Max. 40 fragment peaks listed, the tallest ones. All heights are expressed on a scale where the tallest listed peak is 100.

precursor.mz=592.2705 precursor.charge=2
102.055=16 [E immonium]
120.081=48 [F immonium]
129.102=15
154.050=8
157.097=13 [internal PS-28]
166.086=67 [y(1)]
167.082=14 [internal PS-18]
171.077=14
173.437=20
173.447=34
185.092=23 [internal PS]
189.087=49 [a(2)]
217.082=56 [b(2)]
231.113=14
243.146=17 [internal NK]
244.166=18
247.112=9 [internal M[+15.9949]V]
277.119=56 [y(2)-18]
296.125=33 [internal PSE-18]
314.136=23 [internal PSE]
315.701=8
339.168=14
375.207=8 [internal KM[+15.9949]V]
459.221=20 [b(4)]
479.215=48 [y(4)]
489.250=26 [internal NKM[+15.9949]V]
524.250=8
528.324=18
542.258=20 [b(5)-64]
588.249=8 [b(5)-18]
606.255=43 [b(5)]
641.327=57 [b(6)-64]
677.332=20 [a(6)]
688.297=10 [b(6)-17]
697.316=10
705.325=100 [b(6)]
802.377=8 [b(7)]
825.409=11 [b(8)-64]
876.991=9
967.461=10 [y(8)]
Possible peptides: {"SENKM[+15.9949]VPSEF": 0.99}
Mods: oxidation on M5
Molecular formula: C50H78N12O19S
Theoretical neutral mass: 1182.5227 Da
Intensity explained: 81%
Backbone bonds with an ion: 6 of 9
Protein match: INO80 complex subunit C (INO80C, Q6PI98)
Residues: 60-69
Species: Homo sapiens
Residues whose order the peaks leave open: S1-E2, N3-K4, S8-E9

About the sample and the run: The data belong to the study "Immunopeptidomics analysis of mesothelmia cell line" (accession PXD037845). Species sampled: Homo sapiens. Was there a digestion step? No, the peptides were measured without protease treatment. For these measurements the instrument was Orbitrap Fusion.